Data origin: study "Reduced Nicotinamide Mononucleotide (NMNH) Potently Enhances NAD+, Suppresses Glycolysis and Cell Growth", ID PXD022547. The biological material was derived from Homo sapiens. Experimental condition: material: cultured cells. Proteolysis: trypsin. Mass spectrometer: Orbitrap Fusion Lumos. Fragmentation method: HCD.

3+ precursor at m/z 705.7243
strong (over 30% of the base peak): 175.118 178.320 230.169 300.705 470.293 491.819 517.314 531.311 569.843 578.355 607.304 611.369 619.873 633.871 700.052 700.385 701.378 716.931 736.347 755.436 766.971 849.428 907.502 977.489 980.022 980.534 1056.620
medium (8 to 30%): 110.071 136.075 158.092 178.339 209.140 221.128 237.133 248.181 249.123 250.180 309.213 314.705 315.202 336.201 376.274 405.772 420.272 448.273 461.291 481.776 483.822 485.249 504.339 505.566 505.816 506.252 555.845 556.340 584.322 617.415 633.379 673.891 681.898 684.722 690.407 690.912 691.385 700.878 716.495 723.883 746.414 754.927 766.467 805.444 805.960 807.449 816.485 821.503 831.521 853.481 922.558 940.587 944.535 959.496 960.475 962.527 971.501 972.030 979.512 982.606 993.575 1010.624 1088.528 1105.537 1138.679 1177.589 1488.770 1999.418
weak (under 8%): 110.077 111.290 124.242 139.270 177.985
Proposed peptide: (tmt)-IREPLTAQQLETTTER [very high]
Molecular formula: C87[13C]4H156N25[15N]O31
Mass error: -1.1 ppm
Matched intensity: 44%
Cleavages seen: 10 of 15
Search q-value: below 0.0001
Source protein: Coiled-coil and C2 domain-containing protein 1A (CC2D1A, Q6P1N0)
Protein positions: 790-805
Species: Homo sapiens
Residues the ladder does not order: I1-R2, P4-T6, T13-E15
Peaks accounted for:
158.09 → y1-NH3
175.12 → y1
230.17 → whole tag
250.18 → b2²⁺
314.71 → b3²⁺
461.29 → b6-H2O²⁺
470.29 → b6²⁺
505.82 → b7²⁺
506.25 → y4
569.84 → b8²⁺
607.30 → y5
611.37 → b3-NH3
633.87 → b9²⁺
681.90 → b10-NH3²⁺
690.41 → b10²⁺
690.91 → b10²⁺ iso1
700.05 → precursor-NH3³⁺
700.39 → precursor-NH3³⁺ iso1
736.35 → y6
746.41 → b11-NH3²⁺
754.93 → b11²⁺
805.44 → b12²⁺
821.50 → b5-NH3
849.43 → y7
922.56 → b6-NH3
960.48 → y8-NH3
962.53 → b15-NH3²⁺
977.49 → y8
993.58 → b7-NH3
1010.62 → b7
1088.53 → y9-NH3
1105.54 → y9
1138.68 → b8